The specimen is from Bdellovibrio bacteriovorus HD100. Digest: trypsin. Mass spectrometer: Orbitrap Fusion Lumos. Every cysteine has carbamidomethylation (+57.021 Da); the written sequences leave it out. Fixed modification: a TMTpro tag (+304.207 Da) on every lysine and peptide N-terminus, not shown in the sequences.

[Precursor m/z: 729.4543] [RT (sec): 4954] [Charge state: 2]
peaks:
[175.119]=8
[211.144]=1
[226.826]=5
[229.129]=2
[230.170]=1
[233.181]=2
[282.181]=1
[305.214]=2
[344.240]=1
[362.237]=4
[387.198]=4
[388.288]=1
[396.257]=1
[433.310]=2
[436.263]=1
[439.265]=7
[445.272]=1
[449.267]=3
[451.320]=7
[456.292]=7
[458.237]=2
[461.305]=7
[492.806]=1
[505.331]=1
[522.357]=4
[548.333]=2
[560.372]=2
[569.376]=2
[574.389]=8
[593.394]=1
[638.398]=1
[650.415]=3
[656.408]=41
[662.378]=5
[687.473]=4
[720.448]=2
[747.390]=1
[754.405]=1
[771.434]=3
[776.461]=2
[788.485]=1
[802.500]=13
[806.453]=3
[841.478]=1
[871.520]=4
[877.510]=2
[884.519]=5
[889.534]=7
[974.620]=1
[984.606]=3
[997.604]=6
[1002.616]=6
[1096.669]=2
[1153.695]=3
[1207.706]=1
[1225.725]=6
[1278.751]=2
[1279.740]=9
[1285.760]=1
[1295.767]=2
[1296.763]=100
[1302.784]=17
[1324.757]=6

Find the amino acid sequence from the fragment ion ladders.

The neutral mass of the precursor (m/z 729.4543, 2+) is 1456.894 Da.

Starting from water plus a proton (19.018), the y series reads from the C-terminus:
y1 175.119: +156.101 = R
y 456.292: +281.173 = an open gap
y 569.376: +113.084 = L/I
y 656.408: +87.032 = S
y 771.434: +115.026 = D
y 884.519: +113.085 = L/I
y 997.604: +113.085 = L/I
y 1096.669: +99.065 = V
Going from the last y ion to the whole peptide (MH+): 361.23 = G with the terminal +304.21

Reading the b ions from the N-terminus, with a proton (1.007) as the start:
b1 362.237: +361.230 = G with the terminal +304.21
b2 461.305: +99.068 = V
b3 574.389: +113.084 = L/I
b4 687.473: +113.084 = L/I
b5 802.500: +115.027 = D
b6 889.534: +87.034 = S
b7 1002.616: +113.082 = L/I

That gives GVLLDSL[281.173]R; these steps do not settle the rest. I and L are not distinguished.

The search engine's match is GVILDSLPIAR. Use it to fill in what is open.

281.173 = PIA (calculated 281.174)
Total: 1456.894 Da calculated, 1456.894 Da from the precursor.

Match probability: 0.99
Identified fragments: y1 (175.12) | y2-NH3 (229.13) | internal PIA (282.18) | cleaved tag (305.21) | b1 (362.24) | a2 (433.31) | y4-NH3 (439.27) | y4 (456.29) | b2 (461.31) | y5 (569.38) | b3 (574.39) | y6-H2O (638.40) | y6 (656.41) | b4 (687.47) | parent-H2O^2 (720.45) | y7-NH3 (754.41) | y7 (771.43) | b5 (802.50) | b6-H2O (871.52) | y8 (884.52) | b6 (889.53) | a7 (974.62) | b7-H2O (984.61) | y9 (997.60) | b7 (1002.62) | y10 (1096.67)